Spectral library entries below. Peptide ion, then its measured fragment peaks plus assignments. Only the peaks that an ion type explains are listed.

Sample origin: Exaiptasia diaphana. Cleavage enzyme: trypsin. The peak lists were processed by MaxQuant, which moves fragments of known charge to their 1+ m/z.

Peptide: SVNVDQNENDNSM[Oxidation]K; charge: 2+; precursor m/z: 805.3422
147.113,46[y1]  159.113,222[a2]  186.124,225[internal VN-CO]  187.108,199[b2]  214.119,158[internal VN]  294.148,53[y2]  301.151,583[b3]  329.145,76[internal NVD]  372.224,108[a4]  381.180,63[y3]
400.219,113[b4]  495.224,102[y4]  610.250,62[y5]  703.776,50[y12-NH3++]  724.294,168[y6]  853.334,164[y7]  903.377,60[y8-CH4SO]  950.354,43[y8-NH3]  967.378,365[y8]  1078.415,100[y9-NH3]
1095.440,194[y9]  1146.465,284[y10-CH4SO]  1193.442,210[y10-NH3]  1210.463,1000[y10]  1245.537,65[y11-CH4SO]  1309.531,213[y11]  1423.568,236[y12]
Estimated confidence: very strong

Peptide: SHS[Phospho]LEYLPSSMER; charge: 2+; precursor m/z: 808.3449
110.071,30[Imm-H]  175.119,39[y1]  225.098,490[b2]  294.120,185[b3-H3PO4]  392.098,38[b3]  407.205,129[b4-H3PO4]  634.224,124[b5]  699.313,37[b6-H3PO4]  706.319,780[y6]  715.838,35[y12-H3PO4++]
764.827,28[y12++]  797.286,145[b6]  812.394,40[b7-H3PO4]  819.404,229[y7]  910.372,216[b7]  982.467,322[y8]  1111.516,212[y9]  1224.589,332[y10]  1293.618,368[y11-H3PO4]  1391.587,297[y11]
1615.681,1000[prec]
Estimated confidence: very strong